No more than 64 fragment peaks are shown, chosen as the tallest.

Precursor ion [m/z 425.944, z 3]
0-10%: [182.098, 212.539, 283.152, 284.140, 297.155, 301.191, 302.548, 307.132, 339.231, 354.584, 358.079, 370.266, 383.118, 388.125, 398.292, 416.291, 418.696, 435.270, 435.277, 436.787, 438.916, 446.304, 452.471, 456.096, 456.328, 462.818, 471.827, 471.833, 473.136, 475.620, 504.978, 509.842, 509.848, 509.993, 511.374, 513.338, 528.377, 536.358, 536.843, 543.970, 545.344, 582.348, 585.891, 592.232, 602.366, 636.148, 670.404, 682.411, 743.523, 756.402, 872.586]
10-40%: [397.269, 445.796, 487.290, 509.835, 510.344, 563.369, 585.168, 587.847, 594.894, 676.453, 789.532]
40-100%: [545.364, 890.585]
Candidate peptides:
  SVAKTILKRLF, probability 99%
Monoisotopic mass: 1274.8074 Da | Backbone bonds with an ion: 8 of 10 | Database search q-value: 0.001 | Neutral mass: 1274.810 Da
What each peak is: 545.364 (y9(2+)), 890.585 (y7), 563.369 (y4), 676.453 (y5), 445.796 (y7(2+)), 487.290 (b5), 789.532 (y6), 594.894 (y10(2+)), 435.270 (y3), 536.358 (y9-18(2+)), 509.842 (y8(2+)), 436.787 (y7-18(2+)), 511.374 (internal-ILKR), 536.843 (y9-17(2+)), 585.891 (y10-18(2+)), 872.586 (y7-18)

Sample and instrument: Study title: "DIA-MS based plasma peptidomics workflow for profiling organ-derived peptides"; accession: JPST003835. In terms of species, the sample is from Mus musculus. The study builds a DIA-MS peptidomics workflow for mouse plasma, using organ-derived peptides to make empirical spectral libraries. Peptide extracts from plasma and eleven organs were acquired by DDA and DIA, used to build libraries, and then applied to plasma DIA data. Sample conditions: material: liver; extract: endogenous peptide extract. Undigested sample; no protease applied. Instrument = timsTOF HT.